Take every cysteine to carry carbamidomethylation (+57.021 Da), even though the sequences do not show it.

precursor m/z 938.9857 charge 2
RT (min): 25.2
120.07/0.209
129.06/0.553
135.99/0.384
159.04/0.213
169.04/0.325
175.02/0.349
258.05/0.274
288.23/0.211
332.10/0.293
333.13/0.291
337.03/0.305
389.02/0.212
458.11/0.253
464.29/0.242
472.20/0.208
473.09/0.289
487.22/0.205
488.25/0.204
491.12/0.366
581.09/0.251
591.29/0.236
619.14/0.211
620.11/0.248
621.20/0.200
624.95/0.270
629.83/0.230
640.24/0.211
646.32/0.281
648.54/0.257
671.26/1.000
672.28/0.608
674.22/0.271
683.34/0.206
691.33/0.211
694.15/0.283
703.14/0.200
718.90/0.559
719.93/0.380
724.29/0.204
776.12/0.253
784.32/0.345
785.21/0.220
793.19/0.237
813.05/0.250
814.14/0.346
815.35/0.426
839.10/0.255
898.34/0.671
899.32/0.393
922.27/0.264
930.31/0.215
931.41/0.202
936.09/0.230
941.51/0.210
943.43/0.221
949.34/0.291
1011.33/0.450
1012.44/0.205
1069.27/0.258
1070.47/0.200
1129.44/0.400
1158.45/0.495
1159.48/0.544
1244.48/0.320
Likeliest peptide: SCKDEVFLNLPSLQAR
Estimated confidence: 99%
Modifications: only the fixed ones | Formula: C81H133N23O26S | Calculated monoisotopic mass: 1875.9513 Da | Error: +3.0 ppm | Intensity explained: 30% | Backbone bonds with an ion: 10 of 15 | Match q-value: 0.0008 | Source protein: Transcription initiation factor TFIID subunit 4 (Taf4, P47825) | Measured neutral mass: 1875.957 Da | Order not shown by the fragments: S1-C2, K3-D4, P11-S12, L13-A15
Assigned peaks:
* 671.26 = y6
* 898.34 = y8
* 1158.45 = y10
* 1011.33 = y9
* 815.35 = y14++
* 899.32 = y8 isotope
* 491.12 = b4
* 175.02 = y1
* 784.32 = y7
* 473.09 = b4-H2O
* 620.11 = b5
* 785.21 = y7 isotope
* 120.07 = Imm-F
* 1012.44 = y9 isotope
* 487.22 = y4

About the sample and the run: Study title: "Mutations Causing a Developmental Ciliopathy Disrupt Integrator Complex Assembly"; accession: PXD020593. Species in the dataset: Drosophila melanogaster and Homo sapiens. The digest was prepared with trypsin. Spectra from Orbitrap Fusion. Expect fragment mass errors of up to 0.5 m/z.